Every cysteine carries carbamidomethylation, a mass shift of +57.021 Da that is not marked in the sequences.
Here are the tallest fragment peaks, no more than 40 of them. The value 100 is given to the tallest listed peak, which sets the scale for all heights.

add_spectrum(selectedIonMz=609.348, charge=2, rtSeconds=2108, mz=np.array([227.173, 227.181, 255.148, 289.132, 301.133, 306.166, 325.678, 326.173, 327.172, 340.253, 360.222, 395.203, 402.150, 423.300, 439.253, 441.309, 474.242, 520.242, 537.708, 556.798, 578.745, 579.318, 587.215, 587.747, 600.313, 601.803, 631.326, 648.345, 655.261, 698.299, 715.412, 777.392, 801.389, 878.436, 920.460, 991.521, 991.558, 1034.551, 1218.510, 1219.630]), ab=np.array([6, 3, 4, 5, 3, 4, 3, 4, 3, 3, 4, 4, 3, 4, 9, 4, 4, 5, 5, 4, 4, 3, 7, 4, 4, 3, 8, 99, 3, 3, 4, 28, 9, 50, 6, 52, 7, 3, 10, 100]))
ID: LILTEPGVGYR - 0.99
Mods: none; Calculated monoisotopic mass: 1216.6816 Da; Explained intensity: 52%; Bond coverage: 5 of 10; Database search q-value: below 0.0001; Protein: Two-component response regulator kdpE (kdpE, A0A0H3C8M3); Location: 216-226; Taxon: Caulobacter vibrioides; Order not shown by the fragments: P6-V8, G9-R11
Explained peaks: 395.203 y3, 648.345 y6, 777.392 y7, 878.436 y8, 991.521 y9, 227.173 b2, 441.309 b4, 631.326 y6-NH3, 423.300 b4-H2O

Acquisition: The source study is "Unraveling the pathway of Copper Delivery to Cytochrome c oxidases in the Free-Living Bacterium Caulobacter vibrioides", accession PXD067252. Sample species: Caulobacter vibrioides NA1000. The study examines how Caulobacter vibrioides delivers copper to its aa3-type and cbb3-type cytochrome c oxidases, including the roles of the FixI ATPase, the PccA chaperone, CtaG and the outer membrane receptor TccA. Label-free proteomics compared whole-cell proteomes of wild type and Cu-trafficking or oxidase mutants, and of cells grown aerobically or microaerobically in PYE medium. Recorded for this sample: strain: NA1000; material: whole cells. Enzymatic digestion was performed using trypsin. The mass spectrometer was timsTOF Pro.